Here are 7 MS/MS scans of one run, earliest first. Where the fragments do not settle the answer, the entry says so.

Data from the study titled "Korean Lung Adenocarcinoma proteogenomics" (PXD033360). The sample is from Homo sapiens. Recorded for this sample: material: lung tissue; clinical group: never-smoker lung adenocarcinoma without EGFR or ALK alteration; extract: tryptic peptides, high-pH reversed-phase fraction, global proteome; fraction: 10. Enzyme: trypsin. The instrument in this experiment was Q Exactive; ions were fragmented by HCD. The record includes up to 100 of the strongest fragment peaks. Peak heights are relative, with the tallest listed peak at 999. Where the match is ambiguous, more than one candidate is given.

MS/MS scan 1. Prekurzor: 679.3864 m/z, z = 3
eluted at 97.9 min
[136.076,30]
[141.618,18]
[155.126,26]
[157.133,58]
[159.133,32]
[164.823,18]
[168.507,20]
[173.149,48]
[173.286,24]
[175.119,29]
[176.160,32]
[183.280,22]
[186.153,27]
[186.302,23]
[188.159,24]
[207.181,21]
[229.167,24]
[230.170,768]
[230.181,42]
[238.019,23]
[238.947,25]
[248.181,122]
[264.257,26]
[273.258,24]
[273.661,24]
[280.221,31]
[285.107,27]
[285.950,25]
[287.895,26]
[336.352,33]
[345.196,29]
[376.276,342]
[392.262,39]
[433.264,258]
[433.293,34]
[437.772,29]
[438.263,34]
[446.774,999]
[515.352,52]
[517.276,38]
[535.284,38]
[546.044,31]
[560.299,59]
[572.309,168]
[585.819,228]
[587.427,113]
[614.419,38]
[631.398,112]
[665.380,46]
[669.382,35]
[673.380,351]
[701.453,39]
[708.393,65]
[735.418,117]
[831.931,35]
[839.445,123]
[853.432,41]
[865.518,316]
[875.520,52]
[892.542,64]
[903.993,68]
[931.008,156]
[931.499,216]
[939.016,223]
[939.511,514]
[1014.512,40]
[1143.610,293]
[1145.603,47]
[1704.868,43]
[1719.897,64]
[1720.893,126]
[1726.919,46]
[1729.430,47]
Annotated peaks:
m/z 136.076: imm. Y
m/z 230.170: whole tag
m/z 376.276: y1
m/z 433.264: b3^2+
m/z 437.772: y6-18^2+
m/z 438.263: y6-17^2+
m/z 446.774: y6^2+
m/z 515.352: y2-17
m/z 572.309: b5^2+
m/z 585.819: y8^2+
m/z 587.427: b1
m/z 614.419: y3-17
m/z 673.380: precursor-17^3+
m/z 701.453: y4-17
m/z 865.518: b3
m/z 875.520: y6-17
m/z 892.542: y6
m/z 1143.610: b5
Leading candidate: [TMT6plex]-K[TMT6plex]YDYDSSSVRK[TMT6plex] via the M+1 peak (toss-up, 55%)
Observed mass: 2035.137 Da (M+1 peak)

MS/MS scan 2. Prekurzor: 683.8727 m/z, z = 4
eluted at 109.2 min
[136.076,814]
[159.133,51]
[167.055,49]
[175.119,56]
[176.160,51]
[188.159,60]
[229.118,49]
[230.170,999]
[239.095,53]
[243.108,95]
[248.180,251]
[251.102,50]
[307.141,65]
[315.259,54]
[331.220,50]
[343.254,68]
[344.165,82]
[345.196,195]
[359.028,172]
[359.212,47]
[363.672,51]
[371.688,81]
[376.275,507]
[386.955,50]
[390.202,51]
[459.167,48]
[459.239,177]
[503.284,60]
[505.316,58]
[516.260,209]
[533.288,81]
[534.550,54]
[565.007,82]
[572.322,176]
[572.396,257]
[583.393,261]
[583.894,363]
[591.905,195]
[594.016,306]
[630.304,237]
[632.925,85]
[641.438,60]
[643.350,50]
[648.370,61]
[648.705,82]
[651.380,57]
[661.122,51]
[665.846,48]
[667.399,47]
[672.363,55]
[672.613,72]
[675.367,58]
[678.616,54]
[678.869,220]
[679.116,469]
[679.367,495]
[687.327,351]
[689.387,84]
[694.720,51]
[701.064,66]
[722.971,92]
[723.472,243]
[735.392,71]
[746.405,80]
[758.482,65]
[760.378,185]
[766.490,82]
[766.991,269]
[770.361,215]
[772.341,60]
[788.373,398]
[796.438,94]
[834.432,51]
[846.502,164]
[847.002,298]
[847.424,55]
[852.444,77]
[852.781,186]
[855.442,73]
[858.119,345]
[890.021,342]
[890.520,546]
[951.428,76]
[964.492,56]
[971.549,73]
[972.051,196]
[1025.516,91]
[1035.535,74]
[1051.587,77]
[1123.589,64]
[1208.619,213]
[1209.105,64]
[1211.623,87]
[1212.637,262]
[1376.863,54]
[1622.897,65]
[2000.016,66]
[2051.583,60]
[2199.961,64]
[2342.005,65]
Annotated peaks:
m/z 136.076: imm. Y
m/z 230.170: whole tag
m/z 345.196: b1
m/z 376.275: y1
m/z 459.239: b2
m/z 516.260: b3
m/z 572.396: y3
m/z 583.393: y6-17^2+
m/z 583.894: y6-17^2+ M+1
m/z 591.905: y6^2+
m/z 630.304: b4
m/z 632.925: y7-17^2+
m/z 641.438: y7^2+
m/z 678.616: precursor-18^4+
m/z 678.869: precursor-17^4+
m/z 679.116: precursor-17^4+ M+1
m/z 679.367: precursor-17^4+ M+2
m/z 687.327: b5
m/z 722.971: y8^2+
m/z 723.472: y8^2+ M+1
m/z 760.378: a6
m/z 766.490: y9^2+
m/z 766.991: y9^2+ M+1
m/z 770.361: b6-18
m/z 788.373: b6
m/z 846.502: y10^2+
m/z 847.002: y10^2+ M+1
m/z 890.021: y11^2+
m/z 890.520: y11^2+ M+1
m/z 951.428: b7
m/z 971.549: y12^2+
m/z 972.051: y12^2+ M+1
Leading candidate: [TMT6plex]-DNGNGTYSC[Carbamidomethyl]SYVPRK[TMT6plex]PVK[TMT6plex] via the M+3 peak (near certain, 99%)
Molecular formula: C111[13C]12H196N29[15N]3O35S; Observed mass: 2731.462 Da (M+3 peak)

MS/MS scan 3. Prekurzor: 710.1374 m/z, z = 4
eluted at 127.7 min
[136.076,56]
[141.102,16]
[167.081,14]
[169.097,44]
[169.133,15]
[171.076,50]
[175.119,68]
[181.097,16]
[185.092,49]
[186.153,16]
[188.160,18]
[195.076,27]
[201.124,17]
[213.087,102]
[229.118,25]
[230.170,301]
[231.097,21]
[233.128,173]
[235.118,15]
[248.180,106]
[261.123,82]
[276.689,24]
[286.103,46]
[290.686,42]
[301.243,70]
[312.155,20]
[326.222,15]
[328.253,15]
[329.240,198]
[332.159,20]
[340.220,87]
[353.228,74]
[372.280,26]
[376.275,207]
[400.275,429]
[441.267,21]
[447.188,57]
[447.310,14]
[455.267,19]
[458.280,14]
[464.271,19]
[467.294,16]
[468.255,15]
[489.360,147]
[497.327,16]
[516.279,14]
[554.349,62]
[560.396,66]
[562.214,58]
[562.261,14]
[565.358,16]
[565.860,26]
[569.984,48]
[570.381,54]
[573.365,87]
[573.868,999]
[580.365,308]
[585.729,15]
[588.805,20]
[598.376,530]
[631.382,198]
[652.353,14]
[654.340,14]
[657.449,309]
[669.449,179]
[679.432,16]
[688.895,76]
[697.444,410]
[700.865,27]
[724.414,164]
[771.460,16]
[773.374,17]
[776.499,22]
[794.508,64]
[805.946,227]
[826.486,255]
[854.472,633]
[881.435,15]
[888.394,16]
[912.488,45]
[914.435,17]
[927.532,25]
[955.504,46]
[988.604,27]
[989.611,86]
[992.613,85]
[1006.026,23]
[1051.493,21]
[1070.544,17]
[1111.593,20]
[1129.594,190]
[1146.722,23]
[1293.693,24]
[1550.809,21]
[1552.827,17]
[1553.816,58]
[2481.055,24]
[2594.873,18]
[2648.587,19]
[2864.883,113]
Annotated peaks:
m/z 136.076: imm. Y
m/z 141.102: int. AP-28
m/z 169.097: int. AP
m/z 185.092: int. DP-28
m/z 201.124: int. TV
m/z 213.087: int. DP
m/z 229.118: int. VE
m/z 230.170: whole tag
m/z 231.097: int. ET
m/z 233.128: int. PY-28
m/z 235.118: int. HP
m/z 261.123: int. PY
m/z 301.243: a1
m/z 312.155: int. DPV
m/z 329.240: b1
m/z 332.159: int. PYA
m/z 353.228: int. PVR
m/z 372.280: a2
m/z 376.275: y1
m/z 400.275: b2
m/z 447.188: int. DPYA
m/z 467.294: y6-17^2+
m/z 468.255: int. DPVR
m/z 489.360: y2
m/z 497.327: b3
m/z 560.396: y3
m/z 562.214: int. PYADD
m/z 565.358: y8-17^2+
m/z 565.860: y8-17^2+ M+1
m/z 569.984: y13^3+
m/z 570.381: a4
m/z 573.868: y8^2+
m/z 580.365: b4-18
m/z 598.376: b4
m/z 631.382: y9^2+
m/z 657.449: y4
m/z 669.449: a5
m/z 679.432: b5-18
m/z 688.895: y10^2+
m/z 697.444: b5
m/z 724.414: y11^2+
m/z 794.508: y5
m/z 805.946: y12^2+
m/z 826.486: b6
m/z 854.472: y13^2+
m/z 927.532: b7
m/z 955.504: y15^2+
m/z 1006.026: y16^2+
m/z 1070.544: y17^2+
m/z 1129.594: b9
m/z 1146.722: y8
Leading candidate: [TMT6plex]-VAPTVETSDPYADDPVRHPALK[TMT6plex] via the M+1 peak (near certain, 99%)
Molecular formula: C121[13C]8H204N30[15N]2O39; Observed mass: 2836.520 Da (M+1 peak)

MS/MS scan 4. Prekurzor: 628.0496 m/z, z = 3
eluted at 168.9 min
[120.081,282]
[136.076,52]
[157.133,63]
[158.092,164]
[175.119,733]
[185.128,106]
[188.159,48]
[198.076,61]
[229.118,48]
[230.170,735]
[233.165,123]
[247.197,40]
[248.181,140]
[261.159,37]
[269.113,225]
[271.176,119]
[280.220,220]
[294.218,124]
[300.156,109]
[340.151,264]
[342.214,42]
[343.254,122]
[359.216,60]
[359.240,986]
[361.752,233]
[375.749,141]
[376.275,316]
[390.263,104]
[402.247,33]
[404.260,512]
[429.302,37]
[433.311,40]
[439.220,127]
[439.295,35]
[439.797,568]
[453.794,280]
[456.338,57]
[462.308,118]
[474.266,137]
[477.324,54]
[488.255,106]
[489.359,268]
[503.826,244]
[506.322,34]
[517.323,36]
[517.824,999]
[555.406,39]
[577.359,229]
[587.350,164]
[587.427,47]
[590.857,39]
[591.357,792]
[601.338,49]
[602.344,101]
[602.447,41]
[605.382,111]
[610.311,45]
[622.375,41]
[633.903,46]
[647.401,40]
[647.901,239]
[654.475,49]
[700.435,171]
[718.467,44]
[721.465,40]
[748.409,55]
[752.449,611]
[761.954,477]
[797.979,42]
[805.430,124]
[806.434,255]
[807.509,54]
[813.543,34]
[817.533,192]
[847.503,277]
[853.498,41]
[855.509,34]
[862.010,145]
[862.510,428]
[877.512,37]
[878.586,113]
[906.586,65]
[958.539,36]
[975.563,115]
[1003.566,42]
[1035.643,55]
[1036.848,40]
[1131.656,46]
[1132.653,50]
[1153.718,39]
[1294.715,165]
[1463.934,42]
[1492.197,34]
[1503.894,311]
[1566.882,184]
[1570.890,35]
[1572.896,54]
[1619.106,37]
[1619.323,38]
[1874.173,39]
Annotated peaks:
m/z 120.081: imm. F
m/z 136.076: imm. Y
m/z 157.133: int. AL-28
m/z 158.092: y1-17
m/z 175.119: y1
m/z 185.128: int. AL
m/z 229.118: int. LD
m/z 230.170: whole tag
m/z 233.165: int. FI-28
m/z 261.159: int. FI
m/z 271.176: y2-17
m/z 294.218: b1^2+
m/z 300.156: int. LDA
m/z 342.214: y3-17
m/z 359.240: y3
m/z 375.749: b2^2+
m/z 404.260: b3^2+
m/z 453.794: b4^2+
m/z 474.266: y4
m/z 517.824: b5^2+
m/z 587.350: y5
m/z 587.427: b1
m/z 591.357: b6^2+
m/z 647.901: b7^2+
m/z 700.435: y6
m/z 761.954: b9^2+
m/z 807.509: b3
m/z 847.503: y7
m/z 878.586: a4
m/z 906.586: b4
m/z 958.539: y8-17
m/z 975.563: y8
m/z 1131.656: y10
m/z 1132.653: y10 M+1
m/z 1294.715: y11
Leading candidate: [TMT6plex]-K[TMT6plex]YGVQFILDALR via the M+1 peak (near certain, 99%)
Molecular formula: C83[13C]8H147N19[15N]2O21; Observed mass: 1881.127 Da (M+1 peak)

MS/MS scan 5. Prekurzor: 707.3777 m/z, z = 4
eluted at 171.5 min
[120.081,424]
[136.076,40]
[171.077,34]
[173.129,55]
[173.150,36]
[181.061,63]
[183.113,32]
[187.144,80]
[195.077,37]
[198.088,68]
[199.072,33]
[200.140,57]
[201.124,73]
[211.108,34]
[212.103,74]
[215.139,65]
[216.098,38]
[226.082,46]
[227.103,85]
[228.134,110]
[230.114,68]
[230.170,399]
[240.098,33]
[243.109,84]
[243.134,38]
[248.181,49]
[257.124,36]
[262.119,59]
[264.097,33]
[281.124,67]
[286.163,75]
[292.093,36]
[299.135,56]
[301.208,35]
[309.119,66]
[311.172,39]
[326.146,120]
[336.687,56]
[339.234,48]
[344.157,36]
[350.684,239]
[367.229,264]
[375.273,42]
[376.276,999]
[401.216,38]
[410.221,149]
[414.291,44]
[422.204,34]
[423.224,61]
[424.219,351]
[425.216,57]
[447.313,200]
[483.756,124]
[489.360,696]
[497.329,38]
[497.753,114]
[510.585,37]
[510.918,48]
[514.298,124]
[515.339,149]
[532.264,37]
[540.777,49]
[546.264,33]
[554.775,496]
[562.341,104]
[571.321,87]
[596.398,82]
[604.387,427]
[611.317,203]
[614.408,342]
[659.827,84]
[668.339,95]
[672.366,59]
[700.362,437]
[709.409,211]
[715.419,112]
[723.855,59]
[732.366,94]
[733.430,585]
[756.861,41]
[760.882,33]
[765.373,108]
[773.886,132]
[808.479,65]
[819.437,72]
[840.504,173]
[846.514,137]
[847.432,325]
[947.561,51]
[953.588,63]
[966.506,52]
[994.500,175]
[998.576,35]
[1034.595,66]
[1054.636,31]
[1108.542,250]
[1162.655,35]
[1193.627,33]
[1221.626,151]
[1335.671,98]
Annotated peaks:
m/z 120.081: imm. F
m/z 173.129: int. TV-28
m/z 183.113: int. TV-18
m/z 187.144: int. TI-28
m/z 198.088: int. QS-18
m/z 200.140: int. NL-28
m/z 201.124: int. TV
m/z 212.103: int. QT-18
m/z 215.139: int. TI
m/z 216.098: int. QS
m/z 228.134: int. NL
m/z 230.114: int. QT
m/z 230.170: whole tag
m/z 243.109: int. NQ
m/z 243.134: int. IE
m/z 262.119: int. FN
m/z 286.163: b3^2+
m/z 326.146: int. NQT-18
m/z 339.234: a1
m/z 344.157: int. NQT
m/z 350.684: b4^2+
m/z 367.229: b1
m/z 376.276: y1
m/z 424.219: b5^2+
m/z 489.360: y2
m/z 497.753: b6^2+
m/z 514.298: b2
m/z 546.264: b7-17^2+
m/z 554.775: b7^2+
m/z 571.321: b3
m/z 604.387: y3
m/z 611.317: b8^2+
m/z 659.827: b9-17^2+
m/z 668.339: b9^2+
m/z 672.366: a4
m/z 700.362: b4
m/z 715.419: y4-18
m/z 723.855: b10-17^2+
m/z 732.366: b10^2+
m/z 733.430: y4
m/z 773.886: b11-18^2+
m/z 819.437: a5
m/z 846.514: y5
m/z 847.432: b5
m/z 947.561: y6
m/z 966.506: a6
m/z 994.500: b6
m/z 1034.595: y7
m/z 1108.542: b7
m/z 1162.655: y8
m/z 1193.627: a8
m/z 1221.626: b8
m/z 1335.671: b9
Leading candidate: [TMT6plex]-HFGEFFNLNQTVQSTIEDIK[TMT6plex] via the M+1 peak (near certain, 99%)
Molecular formula: C123[13C]8H199N29[15N]2O38; Observed mass: 2825.482 Da (M+1 peak)

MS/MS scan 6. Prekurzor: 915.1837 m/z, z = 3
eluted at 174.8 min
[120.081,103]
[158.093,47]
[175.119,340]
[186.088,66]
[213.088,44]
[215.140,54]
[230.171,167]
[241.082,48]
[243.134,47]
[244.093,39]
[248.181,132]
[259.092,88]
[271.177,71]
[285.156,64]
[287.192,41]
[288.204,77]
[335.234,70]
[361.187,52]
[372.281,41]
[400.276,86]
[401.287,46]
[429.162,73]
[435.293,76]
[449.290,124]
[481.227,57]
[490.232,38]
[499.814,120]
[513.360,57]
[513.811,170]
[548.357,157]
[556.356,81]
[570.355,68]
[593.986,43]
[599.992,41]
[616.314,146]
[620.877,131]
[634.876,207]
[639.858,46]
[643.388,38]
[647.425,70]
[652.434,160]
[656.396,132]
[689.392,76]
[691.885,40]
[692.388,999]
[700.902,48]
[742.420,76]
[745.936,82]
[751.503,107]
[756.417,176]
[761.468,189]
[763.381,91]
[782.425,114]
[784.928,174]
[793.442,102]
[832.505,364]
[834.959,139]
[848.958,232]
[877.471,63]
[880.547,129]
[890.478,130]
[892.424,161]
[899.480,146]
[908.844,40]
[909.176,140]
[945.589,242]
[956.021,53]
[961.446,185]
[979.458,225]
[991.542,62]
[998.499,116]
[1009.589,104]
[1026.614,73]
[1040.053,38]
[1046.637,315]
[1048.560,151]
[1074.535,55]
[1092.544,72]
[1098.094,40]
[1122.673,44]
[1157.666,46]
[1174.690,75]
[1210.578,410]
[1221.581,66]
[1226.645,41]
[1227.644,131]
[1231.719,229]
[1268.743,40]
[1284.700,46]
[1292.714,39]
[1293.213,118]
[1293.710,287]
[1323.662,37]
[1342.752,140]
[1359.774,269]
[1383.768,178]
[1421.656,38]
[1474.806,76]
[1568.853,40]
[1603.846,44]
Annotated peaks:
m/z 120.081: imm. F
m/z 158.093: y1-17
m/z 175.119: y1
m/z 186.088: int. QG
m/z 215.140: int. TL
m/z 230.171: whole tag
m/z 241.082: int. EE-18
m/z 243.134: int. EL
m/z 244.093: int. DQ
m/z 259.092: int. EE
m/z 271.177: y2-17
m/z 285.156: int. ANV
m/z 287.192: b1
m/z 288.204: y2
m/z 335.234: b4^2+
m/z 361.187: int. NVF
m/z 372.281: a2
m/z 400.276: b2
m/z 401.287: y3
m/z 449.290: b6^2+
m/z 513.360: b3
m/z 513.811: b7^2+
m/z 548.357: y4
m/z 570.355: b8^2+
m/z 634.876: b9^2+
m/z 647.425: y5
m/z 652.434: b4-17
m/z 692.388: b10^2+
m/z 751.503: b5-17
m/z 756.417: b11^2+
m/z 761.468: y6
m/z 784.928: b12^2+
m/z 832.505: y7
m/z 848.958: b13^2+
m/z 880.547: b6-17
m/z 890.478: b14-18^2+
m/z 899.480: b14^2+
m/z 908.844: precursor-18^3+
m/z 909.176: precursor-17^3+
m/z 945.589: y8
m/z 956.021: b15^2+
m/z 991.542: b16^2+
m/z 1009.589: b7-17
m/z 1026.614: b7
m/z 1040.053: b17-17^2+
m/z 1046.637: y9
m/z 1048.560: b17^2+
m/z 1098.094: b18^2+
m/z 1122.673: b8-17
m/z 1157.666: y10-17
m/z 1174.690: y10
m/z 1231.719: y11
m/z 1268.743: b9
m/z 1342.752: y12-17
m/z 1359.774: y12
m/z 1383.768: b10
m/z 1474.806: y13
m/z 1568.853: b12
m/z 1603.846: y14
Leading candidate: [TMT6plex]-GLLRVEELEDQGQTLANVFILR via the M+1 peak (near certain, 99%)
Molecular formula: C119[13C]4H205N32[15N]O37; Observed mass: 2742.529 Da (M+1 peak)

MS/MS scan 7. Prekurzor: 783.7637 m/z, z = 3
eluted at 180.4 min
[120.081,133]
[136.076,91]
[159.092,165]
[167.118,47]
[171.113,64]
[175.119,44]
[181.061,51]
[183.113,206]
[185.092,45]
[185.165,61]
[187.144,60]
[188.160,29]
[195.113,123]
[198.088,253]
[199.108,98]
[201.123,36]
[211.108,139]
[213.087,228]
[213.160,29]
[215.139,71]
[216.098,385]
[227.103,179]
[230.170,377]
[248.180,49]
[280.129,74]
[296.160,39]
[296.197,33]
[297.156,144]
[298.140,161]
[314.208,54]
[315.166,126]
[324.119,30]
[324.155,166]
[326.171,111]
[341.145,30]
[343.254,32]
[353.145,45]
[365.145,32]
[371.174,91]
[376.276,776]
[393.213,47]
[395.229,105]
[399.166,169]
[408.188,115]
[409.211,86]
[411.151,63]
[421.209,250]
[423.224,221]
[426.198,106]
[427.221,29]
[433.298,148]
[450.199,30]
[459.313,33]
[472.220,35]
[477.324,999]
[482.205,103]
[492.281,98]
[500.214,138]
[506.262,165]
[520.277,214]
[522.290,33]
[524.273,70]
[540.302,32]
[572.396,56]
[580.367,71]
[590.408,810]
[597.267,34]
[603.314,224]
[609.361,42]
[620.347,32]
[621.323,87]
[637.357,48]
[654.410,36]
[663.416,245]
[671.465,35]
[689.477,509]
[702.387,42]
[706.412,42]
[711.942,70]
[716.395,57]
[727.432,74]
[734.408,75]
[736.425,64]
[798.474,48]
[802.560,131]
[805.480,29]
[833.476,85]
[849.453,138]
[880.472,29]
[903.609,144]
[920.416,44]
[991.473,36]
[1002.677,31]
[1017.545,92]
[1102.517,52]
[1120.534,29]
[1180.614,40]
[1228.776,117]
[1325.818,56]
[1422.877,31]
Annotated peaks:
m/z 120.081: imm. F
m/z 136.076: imm. Y
m/z 230.170: whole tag
m/z 343.254: b1
m/z 376.276: y1
m/z 433.298: y2
m/z 580.367: y3
m/z 702.387: b4
m/z 727.432: y4
m/z 798.474: y5
m/z 849.453: b5
m/z 1017.545: b7
m/z 1180.614: b8
Leading candidate: [TMT6plex]-LEETFPAYLQEAFFGK[TMT6plex] via the M+1 peak (very likely, 90%)
Molecular formula: C107[13C]8H168N20[15N]2O30; Observed mass: 2348.269 Da (M+1 peak)